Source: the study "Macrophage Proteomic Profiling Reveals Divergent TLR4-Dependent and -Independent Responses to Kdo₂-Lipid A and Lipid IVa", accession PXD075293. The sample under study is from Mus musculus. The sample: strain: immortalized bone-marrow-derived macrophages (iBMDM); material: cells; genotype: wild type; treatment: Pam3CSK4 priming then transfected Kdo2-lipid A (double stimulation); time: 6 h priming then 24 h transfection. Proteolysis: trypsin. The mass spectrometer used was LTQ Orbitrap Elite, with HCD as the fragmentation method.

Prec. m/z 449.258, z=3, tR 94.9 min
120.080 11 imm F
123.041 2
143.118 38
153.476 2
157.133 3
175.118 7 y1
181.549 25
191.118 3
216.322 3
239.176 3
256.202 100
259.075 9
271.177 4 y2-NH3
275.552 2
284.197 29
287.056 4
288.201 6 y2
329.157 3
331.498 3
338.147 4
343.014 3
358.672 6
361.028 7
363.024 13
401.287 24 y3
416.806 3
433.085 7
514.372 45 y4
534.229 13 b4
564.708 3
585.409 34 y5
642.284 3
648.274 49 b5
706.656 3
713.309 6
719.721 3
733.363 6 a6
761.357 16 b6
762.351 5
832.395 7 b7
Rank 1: RFDDNLAILLR - 99%
Modified residues: none
Calculated monoisotopic mass: 1344.7514 Da
Protein: Three-prime repair exonuclease 1 (Trex1, Q91XB0)
Residues: 99-109
Observed mass: 1344.752 Da